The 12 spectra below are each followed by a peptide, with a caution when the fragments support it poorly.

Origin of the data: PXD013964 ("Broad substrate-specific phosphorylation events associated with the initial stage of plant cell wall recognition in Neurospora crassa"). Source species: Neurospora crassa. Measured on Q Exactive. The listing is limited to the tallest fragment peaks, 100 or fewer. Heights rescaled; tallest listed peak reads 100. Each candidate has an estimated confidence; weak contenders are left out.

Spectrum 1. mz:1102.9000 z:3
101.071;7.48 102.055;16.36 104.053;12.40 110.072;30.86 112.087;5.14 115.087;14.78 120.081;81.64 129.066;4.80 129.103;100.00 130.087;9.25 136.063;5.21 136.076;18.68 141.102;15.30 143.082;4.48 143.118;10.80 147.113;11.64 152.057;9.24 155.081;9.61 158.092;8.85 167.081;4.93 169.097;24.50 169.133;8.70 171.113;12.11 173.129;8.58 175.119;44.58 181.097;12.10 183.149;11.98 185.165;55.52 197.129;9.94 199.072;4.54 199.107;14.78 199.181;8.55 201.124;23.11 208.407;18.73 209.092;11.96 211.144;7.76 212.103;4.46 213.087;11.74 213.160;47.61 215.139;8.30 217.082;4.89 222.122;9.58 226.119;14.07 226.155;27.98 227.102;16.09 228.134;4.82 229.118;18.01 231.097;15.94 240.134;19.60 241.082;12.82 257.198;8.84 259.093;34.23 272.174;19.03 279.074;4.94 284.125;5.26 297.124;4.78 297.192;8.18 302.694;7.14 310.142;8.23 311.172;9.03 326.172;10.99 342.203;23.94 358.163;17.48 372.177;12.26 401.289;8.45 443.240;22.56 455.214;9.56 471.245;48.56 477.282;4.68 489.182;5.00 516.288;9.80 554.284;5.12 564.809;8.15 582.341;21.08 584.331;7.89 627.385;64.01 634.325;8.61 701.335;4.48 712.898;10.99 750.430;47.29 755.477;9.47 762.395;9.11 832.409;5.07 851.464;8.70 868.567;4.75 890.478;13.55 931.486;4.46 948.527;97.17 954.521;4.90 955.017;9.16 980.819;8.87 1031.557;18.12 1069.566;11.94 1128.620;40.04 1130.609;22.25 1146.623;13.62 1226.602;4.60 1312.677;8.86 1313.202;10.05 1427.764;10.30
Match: IVEEITEEEVKKPEEPKAPT[+79.9663]PTPAPAAAPR picked at isotope +2 0.99
Molecular formula: C143H235N36O51P
Explained intensity: 40%
Observed mass: 3305.678 Da (M+2 peak)
Order not shown by the fragments: I1-V2, T6-K12, P13-A18, P19-T20, P21-T22, P23-A24, P25-A28
Annotation: imm(E) 102.055; imm(R-NH3) 112.087; y1-NH3 158.092; y1 175.119; a2 185.165; b2 213.160; int. APA 240.134; y2 272.174; int. PKA 297.192; int. APAA 311.172; b3 342.203; int. VEE 358.163; int. EEI 372.177; b4 471.245; int. TEEE 489.182; y11-H3PO4 2+ 516.288; y12-H3PO4 2+ 564.809; y6 582.341; b5 584.331; y15-H3PO4 2+ 712.898; y8 750.430; y18-H3PO4 2+ 890.478; y10 948.527; y19-H3PO4 2+ 954.521; y19-H3PO4 2+ iso1 955.017; y11-H3PO4 1031.557; parent-H3PO4 3+ 1069.566; y12-H3PO4 1128.620; y12 1226.602; b24-H3PO4 2+ 1313.202; b12 1427.764

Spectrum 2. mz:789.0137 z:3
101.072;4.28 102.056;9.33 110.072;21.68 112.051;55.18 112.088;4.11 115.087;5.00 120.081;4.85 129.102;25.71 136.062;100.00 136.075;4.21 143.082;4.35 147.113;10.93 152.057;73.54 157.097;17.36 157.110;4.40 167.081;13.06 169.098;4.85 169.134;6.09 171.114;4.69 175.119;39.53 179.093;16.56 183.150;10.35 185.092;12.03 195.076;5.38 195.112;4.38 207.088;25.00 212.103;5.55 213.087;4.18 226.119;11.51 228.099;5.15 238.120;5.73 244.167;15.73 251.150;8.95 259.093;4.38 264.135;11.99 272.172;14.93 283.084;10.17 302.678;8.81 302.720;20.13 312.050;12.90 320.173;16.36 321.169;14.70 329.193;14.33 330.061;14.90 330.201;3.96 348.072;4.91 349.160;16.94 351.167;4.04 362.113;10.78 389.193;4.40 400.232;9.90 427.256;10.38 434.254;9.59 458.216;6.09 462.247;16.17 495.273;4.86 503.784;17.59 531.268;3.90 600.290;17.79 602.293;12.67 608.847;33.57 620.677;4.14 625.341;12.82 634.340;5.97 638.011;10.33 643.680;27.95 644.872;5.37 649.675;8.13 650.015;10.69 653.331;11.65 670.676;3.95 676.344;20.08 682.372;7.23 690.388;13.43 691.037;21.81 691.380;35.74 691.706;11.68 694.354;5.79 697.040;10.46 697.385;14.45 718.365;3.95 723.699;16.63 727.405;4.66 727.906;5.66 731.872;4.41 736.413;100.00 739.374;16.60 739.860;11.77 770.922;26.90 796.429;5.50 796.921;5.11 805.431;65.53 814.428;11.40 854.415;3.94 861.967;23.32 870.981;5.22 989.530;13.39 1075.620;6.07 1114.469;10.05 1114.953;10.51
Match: AAS[+79.9663]HLS[+79.9663]S[+79.9663]PSAPLPQRPQQPR 0.95
Molecular formula: C91H152N31O37P3
Explained intensity: 25%
Observed mass: 2364.019 Da
Order not shown by the fragments: S3-S7, P8-A10, P11-L12, P13-R15, P16-Q17
Annotation: imm(Q) 101.072; imm(H) 110.072; imm(R-NH3) 112.088; a2 115.087; b2 143.082; y1-H2O 157.110; y1 175.119; b3-H3PO4 212.103; y2 272.172; b4-H3PO4 349.160; y3 400.232; b5-H3PO4 462.247; y8-NH3 2+ 495.273; y8 2+ 503.784; y10 2+ 608.847; y5 625.341; y13-H2O 2+ 727.405; y13-NH3 2+ 727.906; y13 2+ 736.413; y14-H3PO4 2+ 770.922; y15-H3PO4 2+ 854.415; y8-NH3 989.530

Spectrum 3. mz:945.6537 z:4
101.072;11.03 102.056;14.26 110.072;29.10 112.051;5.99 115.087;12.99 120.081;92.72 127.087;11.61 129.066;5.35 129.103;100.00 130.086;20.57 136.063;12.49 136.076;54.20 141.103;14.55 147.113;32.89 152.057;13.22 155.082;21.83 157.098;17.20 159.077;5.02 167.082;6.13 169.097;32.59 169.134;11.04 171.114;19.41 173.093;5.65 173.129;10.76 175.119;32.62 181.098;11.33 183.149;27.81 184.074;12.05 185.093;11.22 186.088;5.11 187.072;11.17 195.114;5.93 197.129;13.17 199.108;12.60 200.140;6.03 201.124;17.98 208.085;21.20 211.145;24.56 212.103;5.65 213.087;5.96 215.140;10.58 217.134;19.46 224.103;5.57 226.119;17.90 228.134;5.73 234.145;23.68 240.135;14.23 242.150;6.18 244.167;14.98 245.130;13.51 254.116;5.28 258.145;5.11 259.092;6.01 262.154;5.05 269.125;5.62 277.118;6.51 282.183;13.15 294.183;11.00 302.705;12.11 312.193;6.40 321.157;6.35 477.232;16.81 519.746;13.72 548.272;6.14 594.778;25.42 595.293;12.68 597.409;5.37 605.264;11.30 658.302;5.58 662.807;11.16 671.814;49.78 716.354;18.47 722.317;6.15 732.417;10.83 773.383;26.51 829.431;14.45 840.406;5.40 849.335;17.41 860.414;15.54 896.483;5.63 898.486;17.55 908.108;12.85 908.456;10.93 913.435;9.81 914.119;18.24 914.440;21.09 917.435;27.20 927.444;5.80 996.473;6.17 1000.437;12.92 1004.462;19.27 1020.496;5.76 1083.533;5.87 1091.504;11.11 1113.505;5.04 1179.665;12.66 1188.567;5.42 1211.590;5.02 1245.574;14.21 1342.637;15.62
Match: unknown
Observed mass: 3778.586 Da

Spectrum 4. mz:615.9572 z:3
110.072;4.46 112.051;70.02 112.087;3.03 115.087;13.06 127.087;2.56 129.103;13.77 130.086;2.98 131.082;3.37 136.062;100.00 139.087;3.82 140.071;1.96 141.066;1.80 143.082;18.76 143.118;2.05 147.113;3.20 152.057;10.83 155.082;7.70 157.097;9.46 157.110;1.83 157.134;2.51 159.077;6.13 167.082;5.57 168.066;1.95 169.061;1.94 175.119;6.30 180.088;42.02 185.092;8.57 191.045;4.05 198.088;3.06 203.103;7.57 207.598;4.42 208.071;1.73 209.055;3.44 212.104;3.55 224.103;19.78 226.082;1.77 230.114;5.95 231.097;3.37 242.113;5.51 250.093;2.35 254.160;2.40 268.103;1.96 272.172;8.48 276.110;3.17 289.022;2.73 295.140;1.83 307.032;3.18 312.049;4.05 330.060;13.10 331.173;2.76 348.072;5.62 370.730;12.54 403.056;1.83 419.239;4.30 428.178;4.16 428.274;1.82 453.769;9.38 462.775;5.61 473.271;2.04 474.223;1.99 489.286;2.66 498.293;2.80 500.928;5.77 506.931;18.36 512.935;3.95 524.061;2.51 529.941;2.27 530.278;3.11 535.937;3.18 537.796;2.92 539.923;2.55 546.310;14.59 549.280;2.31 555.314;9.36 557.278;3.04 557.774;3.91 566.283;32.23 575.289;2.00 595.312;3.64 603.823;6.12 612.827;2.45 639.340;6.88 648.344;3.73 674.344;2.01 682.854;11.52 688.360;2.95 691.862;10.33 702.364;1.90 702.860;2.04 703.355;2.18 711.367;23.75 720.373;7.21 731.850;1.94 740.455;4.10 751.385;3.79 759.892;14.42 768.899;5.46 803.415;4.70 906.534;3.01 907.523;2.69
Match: AASPGSADNAPS[+79.9663]PSKRPR 0.70; or AASPGS[+79.9663]ADNAPSPSKRPR 0.20; or AAS[+79.9663]PGSADNAPSPSKRPR 0.05
Localization is not certain.
Observed mass: 1844.850 Da
Annotation (top candidate): imm(R-NH3) 112.087; a2 115.087; b2 143.082; y1-H2O 157.110; y1 175.119; b3-H2O 212.104; int. SPG-H2O 224.103; b3 230.114; int. SPG 242.113; y2-H2O 254.160; y2 272.172; y6 2+ 370.730; int. PGSAD 428.178; y3 428.274; y8-H3PO4 2+ 453.769; y9-H3PO4 2+ 489.286; y10-H3PO4 2+ 546.310; y11-H3PO4 2+ 603.823; y12-H3PO4 2+ 639.340; y13-H3PO4 2+ 682.854; y14-H3PO4 2+ 711.367; y13 2+ 731.850; y6 740.455; y15-H3PO4 2+ 759.892; y16-H3PO4 2+ 803.415; y8-H3PO4 906.534; y8-H3PO4 iso1 907.523

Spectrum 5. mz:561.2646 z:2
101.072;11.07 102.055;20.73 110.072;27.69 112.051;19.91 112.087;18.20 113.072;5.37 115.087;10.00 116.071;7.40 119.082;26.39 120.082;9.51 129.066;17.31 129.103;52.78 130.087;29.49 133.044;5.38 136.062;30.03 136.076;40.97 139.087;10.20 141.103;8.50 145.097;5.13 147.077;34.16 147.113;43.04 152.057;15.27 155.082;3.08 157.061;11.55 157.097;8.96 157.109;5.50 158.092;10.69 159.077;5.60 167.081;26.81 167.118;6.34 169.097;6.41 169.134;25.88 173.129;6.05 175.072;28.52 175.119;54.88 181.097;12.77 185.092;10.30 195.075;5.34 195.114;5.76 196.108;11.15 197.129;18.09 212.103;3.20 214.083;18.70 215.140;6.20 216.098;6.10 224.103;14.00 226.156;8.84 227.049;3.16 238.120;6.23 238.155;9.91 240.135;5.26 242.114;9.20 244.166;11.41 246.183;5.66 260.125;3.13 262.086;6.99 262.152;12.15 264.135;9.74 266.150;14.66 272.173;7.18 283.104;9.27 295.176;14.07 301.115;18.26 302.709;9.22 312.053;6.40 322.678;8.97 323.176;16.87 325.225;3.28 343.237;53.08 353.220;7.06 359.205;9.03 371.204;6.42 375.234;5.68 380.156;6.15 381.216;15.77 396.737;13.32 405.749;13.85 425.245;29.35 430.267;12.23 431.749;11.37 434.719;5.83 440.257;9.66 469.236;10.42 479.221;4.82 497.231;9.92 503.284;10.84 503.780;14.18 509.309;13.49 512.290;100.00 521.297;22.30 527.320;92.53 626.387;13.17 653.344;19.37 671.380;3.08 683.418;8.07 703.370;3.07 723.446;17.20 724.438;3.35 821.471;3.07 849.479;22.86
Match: SSGS[+79.9663]PVPSPVK 0.98
Molecular formula: C45H77N12O19P
Explained intensity: 36%
Observed mass: 1120.515 Da
Order not shown by the fragments: G3-S4
Annotation: y1-H2O 129.103; y1-NH3 130.087; a2 147.077; y1 147.113; b2-H2O 157.061; b2 175.072; b3-H2O 214.083; y2 246.183; b4-H3PO4 301.115; y3-H2O 325.225; y3 343.237; y7-H2O 2+ 353.220; int. PVPS 381.216; y8-H3PO4 2+ 396.737; y9-H3PO4 2+ 425.245; y4 430.267; b6-H3PO4 497.231; y5-H2O 509.309; y5 527.320; y6 626.387; y7 723.446; y7 iso1 724.438; y9-H3PO4 849.479

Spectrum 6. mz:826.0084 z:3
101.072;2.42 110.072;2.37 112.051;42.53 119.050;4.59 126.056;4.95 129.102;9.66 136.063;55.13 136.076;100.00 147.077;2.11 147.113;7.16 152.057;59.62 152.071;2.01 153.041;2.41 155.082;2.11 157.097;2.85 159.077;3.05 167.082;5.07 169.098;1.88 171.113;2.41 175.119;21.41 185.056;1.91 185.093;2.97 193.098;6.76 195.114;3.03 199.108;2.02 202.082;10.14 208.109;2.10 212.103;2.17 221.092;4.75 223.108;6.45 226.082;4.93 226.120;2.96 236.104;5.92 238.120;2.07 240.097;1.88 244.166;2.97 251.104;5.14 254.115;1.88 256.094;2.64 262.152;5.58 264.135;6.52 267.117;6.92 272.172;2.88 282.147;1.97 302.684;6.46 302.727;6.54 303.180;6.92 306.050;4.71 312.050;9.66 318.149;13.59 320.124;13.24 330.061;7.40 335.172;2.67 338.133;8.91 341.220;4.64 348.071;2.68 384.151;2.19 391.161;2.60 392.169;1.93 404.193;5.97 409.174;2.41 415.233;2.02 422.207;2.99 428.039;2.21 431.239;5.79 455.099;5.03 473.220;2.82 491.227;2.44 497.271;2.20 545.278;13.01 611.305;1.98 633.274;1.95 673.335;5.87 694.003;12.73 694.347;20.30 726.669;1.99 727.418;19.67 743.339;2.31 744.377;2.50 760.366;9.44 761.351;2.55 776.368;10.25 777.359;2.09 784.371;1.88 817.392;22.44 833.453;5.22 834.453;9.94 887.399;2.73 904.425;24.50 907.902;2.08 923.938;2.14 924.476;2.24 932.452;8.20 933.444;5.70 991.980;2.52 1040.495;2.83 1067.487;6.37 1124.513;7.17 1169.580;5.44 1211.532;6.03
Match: SSYASS[+79.9663]PPASSYSGYSGSQNQQR 0.40; or SSYASSPPASS[+79.9663]YSGYSGSQNQQR 0.25; or SSYASSPPAS[+79.9663]SYSGYSGSQNQQR 0.15; or SSYAS[+79.9663]SPPASSYSGYSGSQNQQR 0.10
Localization is not certain.
Observed mass: 2475.003 Da
Annotation (top candidate): imm(Q) 101.072; imm(Y) 136.076; a2 147.077; y1 175.119; y2 303.180; b3-H2O 320.124; b3 338.133; b4-H2O 391.161; b4 409.174; y3 431.239; y4 545.278; y5 673.335; y6-NH3 743.339; y6 760.366; y7 817.392; y8-NH3 887.399; y8 904.425; y9 1067.487; y10 1124.513; y11 1211.532

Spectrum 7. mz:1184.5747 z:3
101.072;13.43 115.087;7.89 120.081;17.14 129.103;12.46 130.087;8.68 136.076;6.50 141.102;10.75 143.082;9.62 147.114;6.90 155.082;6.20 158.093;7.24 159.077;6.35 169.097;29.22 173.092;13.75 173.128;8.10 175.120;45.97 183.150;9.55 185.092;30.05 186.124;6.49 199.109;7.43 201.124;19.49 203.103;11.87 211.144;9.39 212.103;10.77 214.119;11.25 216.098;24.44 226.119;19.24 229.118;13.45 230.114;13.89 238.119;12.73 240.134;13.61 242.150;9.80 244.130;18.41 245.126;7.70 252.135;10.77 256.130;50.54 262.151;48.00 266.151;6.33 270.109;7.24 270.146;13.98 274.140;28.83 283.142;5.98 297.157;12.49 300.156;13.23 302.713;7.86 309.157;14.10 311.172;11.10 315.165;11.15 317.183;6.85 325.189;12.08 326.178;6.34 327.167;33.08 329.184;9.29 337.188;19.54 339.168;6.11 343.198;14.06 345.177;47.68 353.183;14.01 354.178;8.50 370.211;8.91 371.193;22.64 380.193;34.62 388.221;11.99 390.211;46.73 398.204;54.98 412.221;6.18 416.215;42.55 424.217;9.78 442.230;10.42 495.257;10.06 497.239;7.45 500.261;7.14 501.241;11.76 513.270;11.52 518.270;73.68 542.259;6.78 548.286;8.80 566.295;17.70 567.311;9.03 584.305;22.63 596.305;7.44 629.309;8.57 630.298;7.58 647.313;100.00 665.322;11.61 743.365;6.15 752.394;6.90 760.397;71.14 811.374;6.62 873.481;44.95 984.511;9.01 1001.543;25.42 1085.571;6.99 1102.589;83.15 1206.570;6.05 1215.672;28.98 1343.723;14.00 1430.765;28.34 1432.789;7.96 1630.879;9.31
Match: unidentified
Observed mass: 3550.702 Da

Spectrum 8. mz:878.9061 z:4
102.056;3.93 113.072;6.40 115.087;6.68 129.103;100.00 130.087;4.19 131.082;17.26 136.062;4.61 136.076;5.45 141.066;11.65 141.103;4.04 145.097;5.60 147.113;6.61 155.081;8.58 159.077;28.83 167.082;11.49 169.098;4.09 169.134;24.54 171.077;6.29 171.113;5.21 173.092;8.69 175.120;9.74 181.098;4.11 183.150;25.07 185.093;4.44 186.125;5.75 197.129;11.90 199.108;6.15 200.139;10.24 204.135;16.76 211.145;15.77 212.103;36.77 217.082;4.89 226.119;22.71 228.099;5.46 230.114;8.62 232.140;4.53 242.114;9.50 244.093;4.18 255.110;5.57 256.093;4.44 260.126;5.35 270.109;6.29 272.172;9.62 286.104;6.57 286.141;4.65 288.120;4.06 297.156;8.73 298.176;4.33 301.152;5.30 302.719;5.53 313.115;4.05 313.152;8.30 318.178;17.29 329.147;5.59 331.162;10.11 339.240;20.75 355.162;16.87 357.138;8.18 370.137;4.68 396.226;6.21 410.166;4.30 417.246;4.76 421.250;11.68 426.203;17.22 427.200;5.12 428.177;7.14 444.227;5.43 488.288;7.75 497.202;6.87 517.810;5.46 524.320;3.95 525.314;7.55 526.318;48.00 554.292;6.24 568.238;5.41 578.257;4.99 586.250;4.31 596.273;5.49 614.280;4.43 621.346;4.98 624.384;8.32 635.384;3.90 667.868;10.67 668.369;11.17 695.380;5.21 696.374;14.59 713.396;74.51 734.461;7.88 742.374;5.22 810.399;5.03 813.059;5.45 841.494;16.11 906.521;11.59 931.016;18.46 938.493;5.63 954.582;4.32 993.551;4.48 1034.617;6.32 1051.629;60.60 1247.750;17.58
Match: no reliable match
Observed mass: 3511.595 Da

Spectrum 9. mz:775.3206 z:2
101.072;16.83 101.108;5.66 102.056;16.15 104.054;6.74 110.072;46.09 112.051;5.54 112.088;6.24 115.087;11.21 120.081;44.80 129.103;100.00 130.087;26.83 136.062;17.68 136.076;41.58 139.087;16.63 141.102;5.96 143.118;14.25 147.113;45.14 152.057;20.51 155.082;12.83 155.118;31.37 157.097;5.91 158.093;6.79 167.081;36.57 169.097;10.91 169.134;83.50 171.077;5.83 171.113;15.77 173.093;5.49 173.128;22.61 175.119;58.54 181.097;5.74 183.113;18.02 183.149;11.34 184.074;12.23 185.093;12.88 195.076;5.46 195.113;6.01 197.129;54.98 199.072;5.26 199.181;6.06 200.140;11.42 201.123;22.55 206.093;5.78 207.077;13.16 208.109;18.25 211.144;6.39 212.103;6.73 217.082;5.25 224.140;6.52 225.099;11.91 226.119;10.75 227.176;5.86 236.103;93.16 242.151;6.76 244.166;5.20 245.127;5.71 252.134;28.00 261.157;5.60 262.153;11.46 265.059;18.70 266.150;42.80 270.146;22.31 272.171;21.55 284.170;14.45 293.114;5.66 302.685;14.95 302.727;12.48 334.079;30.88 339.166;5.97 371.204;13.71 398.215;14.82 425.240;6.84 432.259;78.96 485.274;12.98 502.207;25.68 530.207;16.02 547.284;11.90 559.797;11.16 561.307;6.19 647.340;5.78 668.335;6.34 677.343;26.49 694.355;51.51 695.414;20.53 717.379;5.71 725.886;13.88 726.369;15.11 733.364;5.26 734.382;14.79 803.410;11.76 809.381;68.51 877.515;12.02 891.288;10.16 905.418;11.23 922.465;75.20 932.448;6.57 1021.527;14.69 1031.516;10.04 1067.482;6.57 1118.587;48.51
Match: S[+79.9663]PS[+79.9663]PVIDFDGLSR 0.99
Molecular formula: C61H98N16O27P2
Explained intensity: 31%
Observed mass: 1548.627 Da
Order not shown by the fragments: S1-P2, G10-L11
Annotation: imm(R-NH3) 112.088; imm(F) 120.081; y1-NH3 158.093; b2-H3PO4 167.081; y1 175.119; y2-NH3 245.127; y2 262.153; b2 265.059; b3-H3PO4 334.079; y6-NH3 2+ 339.166; int. PVID 425.240; y4 432.259; b5-H3PO4 530.207; y5 547.284; y10 2+ 559.797; y6 694.355; y7 809.381; y8 922.465; y9 1021.527; y10 1118.587

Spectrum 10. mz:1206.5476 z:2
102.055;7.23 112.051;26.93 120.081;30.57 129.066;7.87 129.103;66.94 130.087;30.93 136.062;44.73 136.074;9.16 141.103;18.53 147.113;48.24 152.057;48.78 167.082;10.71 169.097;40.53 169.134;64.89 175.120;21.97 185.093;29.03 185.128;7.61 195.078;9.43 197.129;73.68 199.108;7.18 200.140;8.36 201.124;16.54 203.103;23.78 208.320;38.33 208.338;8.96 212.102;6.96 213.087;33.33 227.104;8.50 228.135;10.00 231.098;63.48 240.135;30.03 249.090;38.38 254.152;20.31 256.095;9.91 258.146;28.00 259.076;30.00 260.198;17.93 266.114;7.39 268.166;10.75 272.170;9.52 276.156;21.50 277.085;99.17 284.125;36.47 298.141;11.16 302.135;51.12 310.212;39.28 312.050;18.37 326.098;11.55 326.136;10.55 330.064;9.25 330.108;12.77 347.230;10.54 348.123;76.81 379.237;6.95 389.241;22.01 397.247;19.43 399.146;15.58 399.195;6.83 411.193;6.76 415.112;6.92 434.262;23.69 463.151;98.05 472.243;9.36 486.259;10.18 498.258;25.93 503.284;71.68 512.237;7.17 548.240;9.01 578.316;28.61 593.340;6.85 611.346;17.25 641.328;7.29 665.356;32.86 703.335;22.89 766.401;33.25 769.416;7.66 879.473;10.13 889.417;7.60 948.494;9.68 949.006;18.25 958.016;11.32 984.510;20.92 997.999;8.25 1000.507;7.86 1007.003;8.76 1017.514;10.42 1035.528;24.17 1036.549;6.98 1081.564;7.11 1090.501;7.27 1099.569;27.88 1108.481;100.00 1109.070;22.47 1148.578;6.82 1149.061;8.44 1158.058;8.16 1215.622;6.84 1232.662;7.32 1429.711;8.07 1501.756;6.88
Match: TEAPVLSASQS[+79.9663]KSS[+79.9663]LTSGSSSIK 0.50; or TEAPVLSASQS[+79.9663]KS[+79.9663]SLTSGSSSIK 0.25; or TEAPVLSASQSKS[+79.9663]S[+79.9663]LTSGSSSIK 0.10; or TEAPVLSAS[+79.9663]QSKSS[+79.9663]LTSGSSSIK 0.05
Localization is not certain.
Observed mass: 2411.081 Da
Annotation (top candidate): imm(E) 102.055; y1-H2O 129.103; y1-NH3 130.087; y1 147.113; a2 203.103; b2-H2O 213.087; b2 231.098; y2 260.198; int. APV 268.166; b3-H2O 284.125; int. EAP 298.141; b3 302.135; int. PVL 310.212; y3 347.230; int. PVLS 397.247; b4 399.195; y4 434.262; b5 498.258; y5-H2O 503.284; y6 578.316; b6-H2O 593.340; b6 611.346; y7 665.356; y8 766.401; b8 769.416; y9 879.473; y10-H3PO4 948.494; b10 984.510; y20-H3PO4 2+ 1007.003; y11-H3PO4 1035.528

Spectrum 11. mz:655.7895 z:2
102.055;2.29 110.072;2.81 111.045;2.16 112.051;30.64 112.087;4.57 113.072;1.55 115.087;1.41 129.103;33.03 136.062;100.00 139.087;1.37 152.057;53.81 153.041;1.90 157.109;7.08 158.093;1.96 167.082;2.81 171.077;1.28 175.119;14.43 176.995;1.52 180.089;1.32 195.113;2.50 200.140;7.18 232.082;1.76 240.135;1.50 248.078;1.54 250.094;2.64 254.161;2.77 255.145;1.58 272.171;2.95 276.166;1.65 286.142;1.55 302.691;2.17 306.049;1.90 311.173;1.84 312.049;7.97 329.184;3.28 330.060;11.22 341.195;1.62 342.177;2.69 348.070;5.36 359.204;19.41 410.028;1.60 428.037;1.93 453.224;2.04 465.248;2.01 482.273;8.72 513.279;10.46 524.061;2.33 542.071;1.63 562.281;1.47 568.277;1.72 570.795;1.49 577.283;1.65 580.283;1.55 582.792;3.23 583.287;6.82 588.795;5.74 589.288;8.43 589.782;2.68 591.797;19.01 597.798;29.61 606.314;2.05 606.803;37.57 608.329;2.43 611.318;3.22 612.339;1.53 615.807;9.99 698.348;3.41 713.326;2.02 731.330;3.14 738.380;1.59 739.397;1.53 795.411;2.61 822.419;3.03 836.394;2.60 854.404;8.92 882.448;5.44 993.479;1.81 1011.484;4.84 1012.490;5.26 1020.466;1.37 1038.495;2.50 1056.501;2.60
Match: RPLDESSS[+79.9663]PSR 0.80; or RPLDESS[+79.9663]SPSR 0.15
Localization is not certain.
Observed mass: 1309.564 Da
Annotation (top candidate): imm(E) 102.055; imm(R-NH3) 112.087; y1-H2O 157.109; y1-NH3 158.093; y1 175.119; b2 254.161; y3-H2O 341.195; y3-NH3 342.177; y3 359.204; b4-NH3 465.248; b4 482.273; parent-H3PO4 2+ 606.803; b5 611.318; b6 698.348; y7-H3PO4 731.330; b8-H3PO4 854.404; b10-H3PO4 1038.495; y10-H3PO4 1056.501

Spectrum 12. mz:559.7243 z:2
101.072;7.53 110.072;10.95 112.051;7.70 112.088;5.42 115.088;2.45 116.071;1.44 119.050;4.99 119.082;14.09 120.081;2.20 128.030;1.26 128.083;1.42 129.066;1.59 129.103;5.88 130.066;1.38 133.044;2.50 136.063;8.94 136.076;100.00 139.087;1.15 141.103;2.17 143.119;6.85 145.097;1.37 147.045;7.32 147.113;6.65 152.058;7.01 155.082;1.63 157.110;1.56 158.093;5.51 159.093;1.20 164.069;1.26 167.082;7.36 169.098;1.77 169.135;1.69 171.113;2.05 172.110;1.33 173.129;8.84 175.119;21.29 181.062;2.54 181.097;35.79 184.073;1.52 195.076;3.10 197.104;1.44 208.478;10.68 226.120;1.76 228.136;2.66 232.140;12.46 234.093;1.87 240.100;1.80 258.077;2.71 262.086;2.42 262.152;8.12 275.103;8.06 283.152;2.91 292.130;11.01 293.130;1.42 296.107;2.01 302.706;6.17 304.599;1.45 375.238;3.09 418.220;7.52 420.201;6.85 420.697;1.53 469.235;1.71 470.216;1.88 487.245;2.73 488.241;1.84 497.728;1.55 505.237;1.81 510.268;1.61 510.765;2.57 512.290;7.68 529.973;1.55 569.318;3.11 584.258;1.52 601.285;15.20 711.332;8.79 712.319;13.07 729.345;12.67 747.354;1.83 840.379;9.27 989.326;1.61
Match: YQQNS[+79.9663]WGR 0.99
Molecular formula: C45H64N15O17P
Explained intensity: 43%
Observed mass: 1117.434 Da
Order not shown by the fragments: Y1-Q2, Q3-S5
Annotation: imm(Q) 101.072; imm(R-NH3) 112.088; imm(Y) 136.076; y1-H2O 157.110; y1-NH3 158.093; imm(W) 159.093; y1 175.119; y2 232.140; b2-NH3 275.103; b2 292.130; b2 iso1 293.130; y3 418.220; y4-H3PO4 487.245; y4-H3PO4 iso1 488.241; y5-H3PO4 601.285; y6-H3PO4 729.345